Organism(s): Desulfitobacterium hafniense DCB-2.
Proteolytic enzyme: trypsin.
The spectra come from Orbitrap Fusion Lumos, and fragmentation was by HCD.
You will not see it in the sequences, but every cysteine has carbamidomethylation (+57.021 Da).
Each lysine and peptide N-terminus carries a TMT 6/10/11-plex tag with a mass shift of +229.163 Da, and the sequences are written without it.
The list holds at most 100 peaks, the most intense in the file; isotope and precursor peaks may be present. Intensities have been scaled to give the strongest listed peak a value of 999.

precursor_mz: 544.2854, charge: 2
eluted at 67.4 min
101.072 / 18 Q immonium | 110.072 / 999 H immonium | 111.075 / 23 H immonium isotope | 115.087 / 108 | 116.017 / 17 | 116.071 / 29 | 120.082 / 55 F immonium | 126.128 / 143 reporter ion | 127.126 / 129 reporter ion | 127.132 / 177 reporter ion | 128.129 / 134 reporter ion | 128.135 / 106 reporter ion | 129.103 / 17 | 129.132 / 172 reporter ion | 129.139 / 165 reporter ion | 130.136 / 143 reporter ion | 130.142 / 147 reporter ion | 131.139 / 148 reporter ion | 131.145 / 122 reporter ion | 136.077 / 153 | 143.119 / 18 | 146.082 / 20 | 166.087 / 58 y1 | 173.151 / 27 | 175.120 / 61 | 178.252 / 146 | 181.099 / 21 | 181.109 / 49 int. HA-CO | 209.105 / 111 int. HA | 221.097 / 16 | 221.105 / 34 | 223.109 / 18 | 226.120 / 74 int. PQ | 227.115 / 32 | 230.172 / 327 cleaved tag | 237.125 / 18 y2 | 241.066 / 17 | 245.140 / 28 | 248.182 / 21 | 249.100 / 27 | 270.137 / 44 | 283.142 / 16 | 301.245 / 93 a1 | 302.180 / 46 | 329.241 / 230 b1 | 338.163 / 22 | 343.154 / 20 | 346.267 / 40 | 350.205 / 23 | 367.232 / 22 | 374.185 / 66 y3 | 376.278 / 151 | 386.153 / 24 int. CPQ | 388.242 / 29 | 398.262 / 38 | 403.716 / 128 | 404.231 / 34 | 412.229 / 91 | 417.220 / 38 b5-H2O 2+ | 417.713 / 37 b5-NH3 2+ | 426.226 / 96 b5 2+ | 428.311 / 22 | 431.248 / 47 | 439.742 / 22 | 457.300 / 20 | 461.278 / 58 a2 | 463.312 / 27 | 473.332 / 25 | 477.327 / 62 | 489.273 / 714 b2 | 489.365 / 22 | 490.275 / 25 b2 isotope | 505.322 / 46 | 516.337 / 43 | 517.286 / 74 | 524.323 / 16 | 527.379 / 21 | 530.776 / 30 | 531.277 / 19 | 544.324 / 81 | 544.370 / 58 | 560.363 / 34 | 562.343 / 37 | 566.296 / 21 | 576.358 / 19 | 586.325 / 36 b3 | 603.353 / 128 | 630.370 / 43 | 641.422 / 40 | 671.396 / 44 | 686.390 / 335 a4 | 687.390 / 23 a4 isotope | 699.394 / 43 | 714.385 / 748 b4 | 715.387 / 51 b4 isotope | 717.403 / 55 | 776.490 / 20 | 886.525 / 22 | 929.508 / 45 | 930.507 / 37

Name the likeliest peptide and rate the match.
1) VCPQHAF (prob. 0.95)

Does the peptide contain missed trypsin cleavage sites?
None.

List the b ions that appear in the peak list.
b1, b2, b3, b4 and b5.

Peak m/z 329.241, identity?
The annotation at m/z 329.241 is b1, which stands for the first residue (V), charge 1+.